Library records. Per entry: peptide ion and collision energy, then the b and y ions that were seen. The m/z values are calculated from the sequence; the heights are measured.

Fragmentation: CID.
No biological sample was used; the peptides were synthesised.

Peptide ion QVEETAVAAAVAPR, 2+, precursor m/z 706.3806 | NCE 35
{272.172, 50} "y2"
{343.209, 100} "y3"
{357.177, 6} "b3"
{442.277, 44} "y4"
{486.219, 12} "b4"
{513.314, 81} "y5"
{528.296, 6} "y11^2+"
{584.352, 88} "y6"
{587.267, 19} "b5"
{592.817, 19} "y12^2+"
{642.351, 75} "y13^2+"
{655.389, 100} "y7"
{658.304, 31} "b6"
{754.457, 62} "y8"
{757.373, 38} "b7"
{825.494, 31} "y9"
{828.410, 44} "b8"
{899.447, 44} "b9"
{926.542, 25} "y10"
{970.484, 31} "b10"
{1055.584, 19} "y11"
{1069.552, 69} "b11"
{1140.589, 38} "b12"
{1184.627, 31} "y12"

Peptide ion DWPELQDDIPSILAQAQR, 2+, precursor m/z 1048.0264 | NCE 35
{374.215, 3} "y3"
{502.273, 2} "y4"
{573.310, 9} "y5"
{641.293, 4} "b5"
{663.854, 1} "y12^2+"
{686.394, 23} "y6"
{769.352, 3} "b6"
{784.426, 5} "y14^2+"
{799.478, 2} "y7"
{884.378, 3} "b7"
{886.510, 2} "y8"
{897.473, 80} "y16^2+"
{983.563, 100} "y9"
{990.513, 5} "y17^2+"
{999.405, 7} "b8"
{1096.647, 10} "y10"
{1112.490, 41} "b9"
{1211.674, 7} "y11"
{1326.701, 14} "y12"
{1409.658, 9} "b12"
{1454.760, 11} "y13"
{1522.742, 10} "b13"
{1567.844, 4} "y14"
{1593.780, 3} "b14"
{1721.838, 5} "b15"
{1792.875, 3} "b16"
{1793.939, 1} "y16"
{1920.934, 4} "b17"

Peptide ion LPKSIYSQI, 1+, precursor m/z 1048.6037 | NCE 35
{339.239, 4} "b3"
{347.193, 1} "y3"
{426.271, 5} "b4"
{510.256, 2} "y4"
{539.355, 18} "b5"
{623.340, 2} "y5"
{702.419, 55} "b6"
{710.372, 3} "y6"
{789.451, 36} "b7"
{838.467, 55} "y7"
{917.509, 100} "b8"
{935.520, 23} "y8"

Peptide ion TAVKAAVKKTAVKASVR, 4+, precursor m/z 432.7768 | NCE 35
{173.092, 6} "b2"
{175.119, 3} "y1"
{187.455, 2} "y5^3+"
{216.632, 1} "y4^2+"
{257.169, 3} "b8^3+"
{272.160, 2} "b3"
{274.187, 2} "y2"
{280.679, 3} "y5^2+"
{321.203, 3} "b7^2+"
{330.214, 1} "y6^2+"
{357.229, 1} "b11^3+"
{361.219, 10} "y3"
{363.236, 2} "y10^3+"
{385.250, 5} "b8^2+"
{390.252, 9} "b12^3+"
{396.259, 7} "y11^3+"
{400.255, 7} "b4"
{416.256, 9} "y8^2+"
{419.938, 6} "y12^3+"
{443.617, 5} "y13^3+"
{449.298, 2} "b9^2+"
{456.629, 5} "b14^3+"
{471.293, 4} "b5"
{480.303, 7} "y9^2+"
{486.316, 24} "y14^3+"
{499.821, 3} "b10^2+"
{518.663, 6} "b16^3+"
{519.338, 100} "y15^3+"
{535.340, 5} "b11^2+"
{542.330, 5} "b6"
{543.017, 22} "y16^3+"
{544.351, 7} "y10^2+"
{560.352, 5} "y5"
{584.874, 14} "b12^2+"
{593.885, 3} "y11^2+"
{629.404, 4} "y12^2+"
{641.398, 3} "b7"
{648.922, 5} "b13^2+"
{659.420, 2} "y6"
{664.922, 18} "y13^2+"
{769.493, 2} "b8"
{897.588, 1} "b9"

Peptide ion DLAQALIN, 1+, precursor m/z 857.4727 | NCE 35
{300.155, 1} "b3"
{359.229, 5} "y3"
{428.214, 2} "b4"
{499.251, 7} "b5"
{558.325, 3} "y5"
{612.335, 43} "b6"
{629.362, 3} "y6"
{725.419, 100} "b7"
{742.446, 1} "y7"

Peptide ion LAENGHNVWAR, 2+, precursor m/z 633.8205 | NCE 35
{185.128, 3} "b2"
{246.156, 20} "y2"
{311.651, 3} "b6^2+"
{314.171, 4} "b3"
{368.672, 3} "b7^2+"
{391.706, 16} "y6^2+"
{420.217, 10} "y7^2+"
{428.214, 6} "b4"
{432.235, 79} "y3"
{477.239, 80} "y8^2+"
{485.235, 4} "b5"
{531.304, 40} "y4"
{541.760, 84} "y9^2+"
{546.765, 4} "b10^2+"
{577.279, 100} "y10^2+"
{622.294, 29} "b6"
{645.347, 71} "y5"
{736.337, 24} "b7"
{782.406, 61} "y6"
{835.406, 49} "b8"
{839.427, 59} "y7"
{953.470, 50} "y8"
{1021.485, 23} "b9"
{1082.513, 24} "y9"
{1092.522, 27} "b10"
{1153.550, 3} "y10"